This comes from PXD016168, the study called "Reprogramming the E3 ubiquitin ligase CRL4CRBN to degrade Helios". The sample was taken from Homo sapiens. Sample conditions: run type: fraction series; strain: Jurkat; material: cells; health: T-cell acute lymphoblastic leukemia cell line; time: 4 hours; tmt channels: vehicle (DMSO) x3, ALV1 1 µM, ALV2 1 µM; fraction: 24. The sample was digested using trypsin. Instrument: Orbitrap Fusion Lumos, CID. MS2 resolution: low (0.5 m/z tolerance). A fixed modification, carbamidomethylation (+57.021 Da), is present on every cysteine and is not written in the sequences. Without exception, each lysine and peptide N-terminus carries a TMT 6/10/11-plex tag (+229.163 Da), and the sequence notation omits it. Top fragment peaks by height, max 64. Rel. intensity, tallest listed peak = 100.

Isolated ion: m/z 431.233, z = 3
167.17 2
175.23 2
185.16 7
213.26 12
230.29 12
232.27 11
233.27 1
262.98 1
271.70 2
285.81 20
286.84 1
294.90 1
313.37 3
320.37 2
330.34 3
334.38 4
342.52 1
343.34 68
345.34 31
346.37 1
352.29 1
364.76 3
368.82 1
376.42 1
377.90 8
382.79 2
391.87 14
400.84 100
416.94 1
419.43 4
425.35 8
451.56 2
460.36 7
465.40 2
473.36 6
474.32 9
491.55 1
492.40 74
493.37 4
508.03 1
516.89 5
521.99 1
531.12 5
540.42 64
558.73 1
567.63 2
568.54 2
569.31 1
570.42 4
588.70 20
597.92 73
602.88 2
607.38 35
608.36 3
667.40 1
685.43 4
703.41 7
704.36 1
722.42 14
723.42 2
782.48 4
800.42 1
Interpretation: DQVIYPDGR
ID confidence: fair
Alternative assignments: DQVIPYDGR [speculative]
These differ by one swap of neighbours.
Observed mass: 1290.677 Da
What each peak is (best match): 232.27 -> y2, 334.38 -> b4-H2O^2+, 343.34 -> b4^2+, 345.34 -> b1, 473.36 -> b2, 474.32 -> y8^2+, 607.38 -> y5, 608.36 -> y5 13C, 685.43 -> b4, 703.41 -> y6-NH3, 704.36 -> y6-NH3 13C